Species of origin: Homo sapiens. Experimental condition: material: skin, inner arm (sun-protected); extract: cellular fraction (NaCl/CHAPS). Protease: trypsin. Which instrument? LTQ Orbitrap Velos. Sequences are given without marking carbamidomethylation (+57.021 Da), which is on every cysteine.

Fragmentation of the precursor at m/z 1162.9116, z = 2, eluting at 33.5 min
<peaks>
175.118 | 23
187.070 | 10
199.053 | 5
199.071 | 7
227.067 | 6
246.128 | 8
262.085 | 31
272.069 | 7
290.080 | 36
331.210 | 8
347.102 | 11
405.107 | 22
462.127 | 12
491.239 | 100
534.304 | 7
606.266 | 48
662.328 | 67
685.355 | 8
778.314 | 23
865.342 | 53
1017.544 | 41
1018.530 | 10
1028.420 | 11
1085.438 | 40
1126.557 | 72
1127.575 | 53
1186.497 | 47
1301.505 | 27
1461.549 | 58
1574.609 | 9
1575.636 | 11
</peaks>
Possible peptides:
1. CEDGECICDTGYSGDDCGVR: 99%
Modifications: only the fixed ones
Chemical formula: C87H133N27O40S4
Matched intensity: 66%
Bonds covered: 15 of 19
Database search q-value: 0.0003
Assignments:
- 491.239: y4
- 1461.549: y13
- 865.342: y8
- 606.266: y5
- 1186.497: y11
- 1085.438: y10
- 290.080: b2
- 262.085: a2
- 1301.505: y12
- 175.118: y1
- 778.314: y7
- 405.107: b3
- 462.127: b4
- 1028.420: y9
- 347.102: internal GEC
- 187.070: internal GE
- 1574.609: y14
- 331.210: y3
- 272.069: b2-H2O